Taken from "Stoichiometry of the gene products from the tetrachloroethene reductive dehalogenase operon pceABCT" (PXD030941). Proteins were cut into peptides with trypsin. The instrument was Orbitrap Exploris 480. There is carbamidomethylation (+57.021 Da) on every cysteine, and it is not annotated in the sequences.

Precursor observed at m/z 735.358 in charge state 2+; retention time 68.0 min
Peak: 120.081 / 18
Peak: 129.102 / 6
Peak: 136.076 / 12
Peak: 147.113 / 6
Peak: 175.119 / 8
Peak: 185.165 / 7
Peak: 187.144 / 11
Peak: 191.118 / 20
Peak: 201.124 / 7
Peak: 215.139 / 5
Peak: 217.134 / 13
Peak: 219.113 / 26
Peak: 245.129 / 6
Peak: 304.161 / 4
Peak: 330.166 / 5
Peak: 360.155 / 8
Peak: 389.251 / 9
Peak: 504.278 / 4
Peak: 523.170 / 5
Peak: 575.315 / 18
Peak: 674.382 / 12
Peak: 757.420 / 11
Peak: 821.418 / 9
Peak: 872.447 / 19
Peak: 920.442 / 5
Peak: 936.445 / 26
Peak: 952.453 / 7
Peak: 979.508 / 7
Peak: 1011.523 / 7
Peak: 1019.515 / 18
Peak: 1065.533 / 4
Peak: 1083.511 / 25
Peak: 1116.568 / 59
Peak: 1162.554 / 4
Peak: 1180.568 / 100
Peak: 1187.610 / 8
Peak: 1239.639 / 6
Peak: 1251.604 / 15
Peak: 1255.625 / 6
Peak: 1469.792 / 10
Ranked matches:
  AFAPFDM[+15.9949]VADTLR | 99%
Mods: oxidation on M7
Calculated monoisotopic mass: 1468.7021 Da
Cleavages seen: 10 of 12
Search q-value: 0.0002
Precursor neutral mass: 1468.701 Da
Peptide ends: one end was not made by the enzyme
Residues the ladder does not order: A1-F2, T11-L12
What each peak is:
* 175.119 = y1+
* 389.251 = y3+
* 504.278 = y4+
* 575.315 = y5+
* 674.382 = y6+
* 821.418 = y7+
* 936.445 = y8+
* 1083.511 = y9+
* 1180.568 = y10+
* 1251.604 = y11+
* 219.113 = b2+
* 757.420 = y7-CH4SO+
* 872.447 = y8-CH4SO+
* 1019.515 = y9-CH4SO+
* 1116.568 = y10-CH4SO+
* 1162.554 = y10-H2O+
* 1187.610 = y11-CH4SO+
* 191.118 = a2+
* 187.144 = internal TL-CO
* 215.139 = internal TL
* 217.134 = internal PF-CO
* 245.129 = internal PF
* 330.166 = internal DTL
* 360.155 = internal PFD
* 120.081 = imm. F